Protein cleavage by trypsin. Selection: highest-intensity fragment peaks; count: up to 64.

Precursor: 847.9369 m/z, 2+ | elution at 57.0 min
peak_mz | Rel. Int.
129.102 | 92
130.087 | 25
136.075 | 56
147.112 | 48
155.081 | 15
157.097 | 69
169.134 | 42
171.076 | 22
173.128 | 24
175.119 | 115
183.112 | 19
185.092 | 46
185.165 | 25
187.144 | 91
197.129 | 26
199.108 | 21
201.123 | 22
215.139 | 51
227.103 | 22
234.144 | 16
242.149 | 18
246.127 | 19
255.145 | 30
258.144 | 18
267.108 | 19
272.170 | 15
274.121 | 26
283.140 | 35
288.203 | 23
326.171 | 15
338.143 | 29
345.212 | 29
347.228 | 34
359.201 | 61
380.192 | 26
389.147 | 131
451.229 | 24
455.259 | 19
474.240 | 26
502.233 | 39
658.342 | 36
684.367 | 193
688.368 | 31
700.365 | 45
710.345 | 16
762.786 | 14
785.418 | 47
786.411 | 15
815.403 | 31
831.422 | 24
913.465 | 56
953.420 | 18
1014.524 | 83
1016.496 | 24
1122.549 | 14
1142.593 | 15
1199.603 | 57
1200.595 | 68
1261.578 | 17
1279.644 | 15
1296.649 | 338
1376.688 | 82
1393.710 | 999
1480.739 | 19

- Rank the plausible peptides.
  TISPPGQTQTPVESPR
How sure: very strong

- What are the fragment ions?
  175.119 → y1
272.170 → y2
359.201 → y3
684.367 → y6
785.418 → y7
913.465 → y8
1014.524 → y9
1142.593 → y10
1199.603 → y11
1296.649 → y12
1393.710 → y13
1480.739 → y14
215.139 → b2
255.145 → y2-NH3
1279.644 → y12-NH3
1376.688 → y13-NH3
197.129 → b2-H2O
187.144 → a2
155.081 → internal PG
157.097 → internal SP-CO
173.128 → internal IS-CO
183.112 → internal IS-H2O
185.092 → internal SP
199.108 → internal TP
201.123 → internal IS
283.140 → internal PGQ
326.171 → internal PVE
380.192 → internal PPGQ

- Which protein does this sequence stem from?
  Kettin/titin-related protein (A0A5K4F288), residues 979 to 994 (not unique: other genes encoding it, 1).

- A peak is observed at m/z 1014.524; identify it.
  The ion observed at m/z 1014.524 is y9. It represents the last 9 residues (TQTPVESPR), charge 1+.

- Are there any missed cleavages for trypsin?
  It has none.